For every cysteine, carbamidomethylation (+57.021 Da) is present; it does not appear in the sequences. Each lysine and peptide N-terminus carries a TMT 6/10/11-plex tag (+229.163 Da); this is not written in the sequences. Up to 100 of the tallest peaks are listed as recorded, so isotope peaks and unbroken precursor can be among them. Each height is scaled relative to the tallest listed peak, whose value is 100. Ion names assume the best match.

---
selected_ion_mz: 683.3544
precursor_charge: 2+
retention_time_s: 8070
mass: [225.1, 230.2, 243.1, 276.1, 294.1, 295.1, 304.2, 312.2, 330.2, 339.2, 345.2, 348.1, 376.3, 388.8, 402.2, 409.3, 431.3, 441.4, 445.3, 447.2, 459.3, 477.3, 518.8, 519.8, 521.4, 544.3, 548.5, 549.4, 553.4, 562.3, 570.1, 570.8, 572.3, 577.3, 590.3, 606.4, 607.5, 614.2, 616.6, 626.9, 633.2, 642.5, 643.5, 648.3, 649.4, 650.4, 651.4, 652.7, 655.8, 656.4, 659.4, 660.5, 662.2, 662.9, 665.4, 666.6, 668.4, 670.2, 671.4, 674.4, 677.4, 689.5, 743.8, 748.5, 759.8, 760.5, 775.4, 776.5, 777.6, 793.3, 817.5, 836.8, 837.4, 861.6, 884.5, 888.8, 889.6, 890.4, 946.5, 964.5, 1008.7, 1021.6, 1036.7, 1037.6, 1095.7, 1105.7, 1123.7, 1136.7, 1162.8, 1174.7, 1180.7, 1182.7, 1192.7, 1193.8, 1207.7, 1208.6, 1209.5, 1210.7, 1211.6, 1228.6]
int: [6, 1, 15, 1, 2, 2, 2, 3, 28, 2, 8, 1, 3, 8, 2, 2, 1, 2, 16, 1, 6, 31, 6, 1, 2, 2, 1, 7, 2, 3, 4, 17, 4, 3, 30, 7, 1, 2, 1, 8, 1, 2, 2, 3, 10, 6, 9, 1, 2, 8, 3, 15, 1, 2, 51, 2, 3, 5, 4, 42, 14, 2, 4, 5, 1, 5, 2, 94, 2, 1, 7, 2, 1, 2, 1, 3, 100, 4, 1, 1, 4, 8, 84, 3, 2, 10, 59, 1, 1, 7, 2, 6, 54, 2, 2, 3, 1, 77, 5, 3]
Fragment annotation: 225.1 (y2-H2O) | 243.1 (y2) | 312.2 (y3-H2O) | 330.2 (y3) | 459.3 (y4-H2O) | 477.3 (y4) | 549.4 (b3) | 572.3 (y5-H2O) | 590.3 (y5) | 606.4 (b4) | 607.5 (b4 13C) | 649.4 (a5) | 659.4 (b5-H2O) | 671.4 (y6-H2O) | 674.4 (precursor-H2O 2+) | 677.4 (b5) | 748.5 (a6) | 760.5 (y7) | 776.5 (b6) | 777.6 (b6 13C) | 817.5 (y8) | 889.6 (b7) | 890.4 (b7 13C) | 1008.7 (a8) | 1021.6 (y10) | 1036.7 (b8) | 1037.6 (b8 13C) | 1095.7 (a9) | 1105.7 (b9-H2O) | 1123.7 (b9) | 1182.7 (a10) | 1192.7 (b10-H2O) | 1193.8 (b10-H2O 13C) | 1210.7 (b10) | 1211.6 (b10 13C)
Candidate peptides:
* DGFGAVLFSSH: 99%
Formula: C60[13C]4H93N14[15N]O18; Calculated mass: 1364.6928 Da; Precursor error: +1.1 ppm; Bonds covered: 9 of 10; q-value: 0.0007; From protein: Unconventional myosin-Ig (MYO1G, B0I1T2); Residues: 864-874; Specificity: one end was not made by the enzyme

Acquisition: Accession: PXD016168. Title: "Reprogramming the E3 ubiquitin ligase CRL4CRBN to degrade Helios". The origin of the sample is Homo sapiens. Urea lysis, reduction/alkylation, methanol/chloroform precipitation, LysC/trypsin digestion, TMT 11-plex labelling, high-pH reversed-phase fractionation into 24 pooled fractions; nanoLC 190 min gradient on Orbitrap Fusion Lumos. Experimental condition: run type: fraction series; strain: Jurkat; material: cells; health: T-cell acute lymphoblastic leukemia cell line; time: 4 hours; tmt channels: vehicle (DMSO) x3, ALV1 1 µM, ALV2 1 µM; fraction: 17. Proteins were proteolysed with trypsin. Precursors were fragmented using CID; instrument: Orbitrap Fusion Lumos. Fragment masses are of low resolution, good to about 0.5 m/z.